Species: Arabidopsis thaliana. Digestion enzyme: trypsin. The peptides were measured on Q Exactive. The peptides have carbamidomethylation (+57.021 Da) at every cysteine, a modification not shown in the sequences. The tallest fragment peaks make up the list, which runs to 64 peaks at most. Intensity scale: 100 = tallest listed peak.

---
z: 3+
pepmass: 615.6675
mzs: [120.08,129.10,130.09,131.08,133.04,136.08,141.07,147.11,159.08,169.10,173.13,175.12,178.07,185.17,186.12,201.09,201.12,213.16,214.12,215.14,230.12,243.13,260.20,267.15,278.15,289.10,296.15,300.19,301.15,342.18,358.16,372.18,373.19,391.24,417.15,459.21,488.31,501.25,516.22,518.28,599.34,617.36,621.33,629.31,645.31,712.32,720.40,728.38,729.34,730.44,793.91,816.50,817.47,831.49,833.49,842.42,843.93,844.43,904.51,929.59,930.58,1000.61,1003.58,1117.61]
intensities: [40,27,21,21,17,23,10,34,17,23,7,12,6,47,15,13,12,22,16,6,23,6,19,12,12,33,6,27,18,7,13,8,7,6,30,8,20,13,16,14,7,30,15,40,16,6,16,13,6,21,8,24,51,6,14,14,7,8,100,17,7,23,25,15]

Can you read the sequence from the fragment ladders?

Precursor m/z 615.6675 at 3+ works out to 1843.981 Da neutral mass.

The y-ion series, read from the C-terminus, with a start of 19.018 (water plus a proton):
y1 147.11: +128.09 = K
y2 260.20: +113.09 = L/I
y4 488.31: +228.11 = tentatively D + L/I, or E + V, or M + P, order unknown
y5 617.36: +129.05 = E
y6 730.44: +113.08 = L/I
y7 817.47: +87.03 = S
y8 904.51: +87.04 = S
y9 1003.58: +99.07 = V
y10 1117.61: +114.03 = N
Last y ion to MH+: 727.38 = a gap of unknown composition

Starting from a proton (1.007), the b series reads from the N-terminus:
b2 213.16: +212.15 = tentatively L/I + V, order unknown
b3 373.19: +160.03 = C(+57.02)
b4 501.25: +128.06 = Q
b5 629.31: +128.06 = Q
b6 728.38: +99.07 = V
b7 842.42: +114.04 = N

These singly charged ions give only part of the sequence: [gap 212.15]CQQVNVSSLE[gap 228.11]LK. Read L as L or I.

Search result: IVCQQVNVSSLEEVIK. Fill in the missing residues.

- IV: calculated 212.152, observed 212.15
- EV: calculated 228.111, observed 228.11
Calculated mass 1843.971 Da; observed 1843.981 Da.

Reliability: 0.99
Peak assignments: 147.11: y1 | 260.20: y2 | 488.31: y4 | 617.36: y5 | 730.44: y6 | 817.47: y7 | 904.51: y8 | 1003.58: y9 | 1117.61: y10 | 213.16: b2 | 373.19: b3 | 501.25: b4 | 629.31: b5 | 728.38: b6 | 842.42: b7 | 129.10: y1-H2O | 130.09: y1-NH3 | 599.34: y5-H2O | 185.17: a2 | 173.13: SL-CO internal | 186.12: VN-CO internal | 201.12: SL internal | 214.12: VN internal | 215.14: LE-CO internal | 243.13: LE internal | 289.10: CQ internal | 301.15: NVS internal | 342.18: QVN internal | 358.16: EEV internal | 372.18: LEE internal | 459.21: SLEE internal | 516.22: VCQQ internal | 133.04: C(cam) immonium